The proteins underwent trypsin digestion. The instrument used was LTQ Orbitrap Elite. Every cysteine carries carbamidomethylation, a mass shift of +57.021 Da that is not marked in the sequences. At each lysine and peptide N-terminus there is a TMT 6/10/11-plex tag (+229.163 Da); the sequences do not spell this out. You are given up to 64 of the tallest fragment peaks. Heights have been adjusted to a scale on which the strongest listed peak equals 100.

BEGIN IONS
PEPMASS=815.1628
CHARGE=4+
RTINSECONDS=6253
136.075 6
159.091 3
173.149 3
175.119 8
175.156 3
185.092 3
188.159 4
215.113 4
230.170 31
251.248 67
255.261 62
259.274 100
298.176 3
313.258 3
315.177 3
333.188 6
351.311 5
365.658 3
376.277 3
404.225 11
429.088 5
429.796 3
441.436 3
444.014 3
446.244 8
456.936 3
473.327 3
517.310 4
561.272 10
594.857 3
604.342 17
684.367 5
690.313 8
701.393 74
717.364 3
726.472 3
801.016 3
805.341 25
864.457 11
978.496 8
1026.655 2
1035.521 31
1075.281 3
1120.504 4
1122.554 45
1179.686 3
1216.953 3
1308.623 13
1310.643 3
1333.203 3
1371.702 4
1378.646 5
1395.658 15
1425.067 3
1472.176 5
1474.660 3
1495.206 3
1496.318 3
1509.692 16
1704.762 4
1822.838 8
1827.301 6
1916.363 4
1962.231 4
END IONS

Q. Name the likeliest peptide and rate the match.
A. TDDEDKDNKNSWSGNYPSIATGR - firm

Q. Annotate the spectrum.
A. 701.393 (y7+), 1122.554 (y11+), 1035.521 (y10+), 230.170 (whole tag), 805.341 (b5+), 604.342 (y6+), 1395.658 (y13+), 1308.623 (y12+), 404.225 (y4+), 864.457 (y8+), 561.272 (b3+), 175.119 (y1+), 978.496 (y9+), 446.244 (b2+), 690.313 (b4+), 136.075 (Y immonium), 333.188 (y3+), 684.367 (y7-NH3+), 1378.646 (y13-NH3+), 215.113 (y2-NH3+), 517.310 (y5+), 717.364 (internal DEDK), 315.177 (y3-H2O+), 185.092 (internal PS), 298.176 (internal PSI), 159.091 (W immonium)

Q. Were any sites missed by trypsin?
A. Yes: after K6 and K9 (2 in all).

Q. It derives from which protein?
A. Apextrin C-terminal domain-containing protein (MGAL_10B026679, A0A8B6EPD9), residues 191 to 213 (not unique: other genes encoding it, 1).

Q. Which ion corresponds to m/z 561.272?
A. The m/z 561.272 peak is b3+, meaning the first 3 residues (TDD), charge 1+.